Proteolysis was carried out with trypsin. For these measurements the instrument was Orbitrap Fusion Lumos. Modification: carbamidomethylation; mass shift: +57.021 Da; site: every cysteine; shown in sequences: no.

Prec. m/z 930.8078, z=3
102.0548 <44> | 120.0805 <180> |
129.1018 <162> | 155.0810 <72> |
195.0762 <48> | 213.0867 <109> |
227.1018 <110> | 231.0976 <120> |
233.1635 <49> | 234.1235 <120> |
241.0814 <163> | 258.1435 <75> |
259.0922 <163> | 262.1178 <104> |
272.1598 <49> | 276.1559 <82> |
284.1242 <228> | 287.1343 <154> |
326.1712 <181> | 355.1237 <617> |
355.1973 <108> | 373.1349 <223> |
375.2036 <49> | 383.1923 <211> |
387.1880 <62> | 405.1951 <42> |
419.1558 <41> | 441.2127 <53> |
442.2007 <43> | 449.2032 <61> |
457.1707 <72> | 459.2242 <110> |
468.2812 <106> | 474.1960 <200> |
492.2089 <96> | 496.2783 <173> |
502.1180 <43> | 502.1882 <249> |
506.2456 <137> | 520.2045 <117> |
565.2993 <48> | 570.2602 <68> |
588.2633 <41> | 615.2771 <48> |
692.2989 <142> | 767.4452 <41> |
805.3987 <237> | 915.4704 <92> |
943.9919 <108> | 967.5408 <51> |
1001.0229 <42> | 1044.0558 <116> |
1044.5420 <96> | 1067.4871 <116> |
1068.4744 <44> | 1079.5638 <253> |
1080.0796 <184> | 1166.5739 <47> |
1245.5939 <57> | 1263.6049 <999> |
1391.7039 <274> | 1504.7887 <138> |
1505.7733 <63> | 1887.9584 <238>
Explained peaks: 276.1559 = y2+; 405.1951 = y3+; 506.2456 = y4+; 692.2989 = y6+; 805.3987 = y7+; 1067.4871 = y9+; 1166.5739 = y10+; 1263.6049 = y11+; 1391.7039 = y12+; 1504.7887 = y13+; 915.4704 = y16++; 943.9919 = y17++; 1044.0558 = y19++; 1079.5638 = y20++; 259.0922 = b2+; 373.1349 = b3+; 520.2045 = b4+; 129.1018 = y1-H2O+; 258.1435 = y2-H2O+; 387.1880 = y3-H2O+; 1245.5939 = y11-H2O+; 241.0814 = b2-H2O+; 355.1237 = b3-H2O+; 502.1882 = b4-H2O+; 615.2771 = b5-H2O+; 102.0548 = a1+; 231.0976 = a2+; 492.2089 = a4+; 155.0810 = int. GP; 227.1018 = int. PE; 234.1235 = int. NF-CO; 262.1178 = int. NF; 272.1598 = int. IAS; 284.1242 = int. GPE; 326.1712 = int. PEV; 355.1973 = int. SIGP; 375.2036 = int. NFI; 383.1923 = int. GPEV; 459.2242 = int. PVFD; 120.0805 = immonium F
Top hit: EENFIASIGPEVIKPVFDLGETEEK
Probability correct: 0.99
Molecular formula: C126H196N28O43
Theoretical neutral mass: 2789.4011 Da
Bond coverage: 17 of 24
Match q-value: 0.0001